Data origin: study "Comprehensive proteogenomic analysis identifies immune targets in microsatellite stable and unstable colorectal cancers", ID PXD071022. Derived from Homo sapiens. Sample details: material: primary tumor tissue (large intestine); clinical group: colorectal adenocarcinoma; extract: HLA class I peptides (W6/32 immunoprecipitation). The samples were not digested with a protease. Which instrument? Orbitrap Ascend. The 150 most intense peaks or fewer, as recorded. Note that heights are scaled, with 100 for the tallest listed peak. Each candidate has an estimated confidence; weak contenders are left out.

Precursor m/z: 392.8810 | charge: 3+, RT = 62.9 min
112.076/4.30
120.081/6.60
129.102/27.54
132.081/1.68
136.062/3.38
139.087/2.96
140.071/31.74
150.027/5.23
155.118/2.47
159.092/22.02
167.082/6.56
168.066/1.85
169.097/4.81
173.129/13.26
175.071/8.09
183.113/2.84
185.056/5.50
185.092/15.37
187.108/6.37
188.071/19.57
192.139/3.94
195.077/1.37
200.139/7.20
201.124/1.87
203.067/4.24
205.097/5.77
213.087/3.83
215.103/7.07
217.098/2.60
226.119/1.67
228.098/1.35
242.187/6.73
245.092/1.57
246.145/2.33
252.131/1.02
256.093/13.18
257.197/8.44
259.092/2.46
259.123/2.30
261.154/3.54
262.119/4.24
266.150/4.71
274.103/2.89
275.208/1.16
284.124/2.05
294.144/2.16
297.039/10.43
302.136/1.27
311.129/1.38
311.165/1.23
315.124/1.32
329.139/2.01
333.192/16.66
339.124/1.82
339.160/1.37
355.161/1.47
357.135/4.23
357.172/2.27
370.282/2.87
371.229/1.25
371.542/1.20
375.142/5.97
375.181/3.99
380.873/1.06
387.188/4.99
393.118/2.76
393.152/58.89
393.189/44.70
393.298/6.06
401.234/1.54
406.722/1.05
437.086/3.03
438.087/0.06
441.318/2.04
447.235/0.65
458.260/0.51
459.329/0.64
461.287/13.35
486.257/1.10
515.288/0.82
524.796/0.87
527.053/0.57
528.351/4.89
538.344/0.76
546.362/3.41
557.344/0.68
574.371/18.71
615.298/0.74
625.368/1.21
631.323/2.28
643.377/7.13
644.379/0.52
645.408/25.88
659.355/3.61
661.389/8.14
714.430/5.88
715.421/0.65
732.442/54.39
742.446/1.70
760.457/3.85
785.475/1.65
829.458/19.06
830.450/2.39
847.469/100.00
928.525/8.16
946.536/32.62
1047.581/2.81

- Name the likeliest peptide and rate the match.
  ETVDSALKKW [0.99]

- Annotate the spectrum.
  [(159.09, "imm. W"), (173.13, "int(TV-CO)"), (175.07, "int(DS-CO)"), (183.11, "int(TV-H2O)"), (185.06, "int(DS-H2O)"), (187.11, "int(VD-CO)"), (201.12, "int(TV)"), (203.07, "int(DS)"), (205.10, "y1"), (213.09, "b2-H2O"), (215.10, "int(VD)"), (242.19, "int(LK)"), (256.09, "int(DSA-H2O)"), (257.20, "int(KK)"), (274.10, "int(DSA)"), (284.12, "int(VDS-H2O)"), (302.14, "int(VDS)"), (333.19, "y2"), (370.28, "int(LKK)"), (387.19, "int(DSAL)"), (441.32, "int(ALKK)"), (461.29, "y3"), (515.29, "y9-H2O 2+"), (557.34, "y4-NH3"), (574.37, "y4"), (645.41, "y5"), (714.43, "y6-H2O"), (715.42, "y6-NH3"), (732.44, "y6"), (829.46, "y7-H2O"), (847.47, "y7"), (928.53, "y8-H2O"), (946.54, "y8"), (1047.58, "y9")]

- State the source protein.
  Rho-related GTP-binding protein Rho6 (RND1, Q92730), residues 98 to 107.